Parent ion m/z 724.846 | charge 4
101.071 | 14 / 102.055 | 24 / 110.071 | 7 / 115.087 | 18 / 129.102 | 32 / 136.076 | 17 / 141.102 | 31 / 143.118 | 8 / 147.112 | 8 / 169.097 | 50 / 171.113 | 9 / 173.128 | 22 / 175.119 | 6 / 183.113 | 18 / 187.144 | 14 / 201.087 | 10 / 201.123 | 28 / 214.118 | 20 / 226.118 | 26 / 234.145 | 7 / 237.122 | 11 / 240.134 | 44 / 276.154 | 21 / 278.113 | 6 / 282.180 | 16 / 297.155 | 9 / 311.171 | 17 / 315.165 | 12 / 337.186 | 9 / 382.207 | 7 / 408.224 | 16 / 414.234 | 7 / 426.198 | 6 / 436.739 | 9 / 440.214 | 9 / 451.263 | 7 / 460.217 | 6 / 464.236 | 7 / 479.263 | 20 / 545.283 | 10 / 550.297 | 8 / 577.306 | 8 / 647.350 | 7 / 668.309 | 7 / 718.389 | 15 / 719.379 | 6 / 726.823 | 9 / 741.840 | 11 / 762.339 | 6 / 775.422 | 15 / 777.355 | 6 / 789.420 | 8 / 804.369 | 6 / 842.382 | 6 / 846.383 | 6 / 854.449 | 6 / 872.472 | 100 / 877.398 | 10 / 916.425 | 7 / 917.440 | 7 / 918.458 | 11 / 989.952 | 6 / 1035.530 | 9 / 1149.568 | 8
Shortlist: unidentified

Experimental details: Material from Mus musculus was analysed. Sample conditions: strain: C57BL/6J; material: hippocampus; time: 7 days after status epilepticus induction. Proteolytic enzyme: trypsin. The experiment used Q Exactive as its mass spectrometer.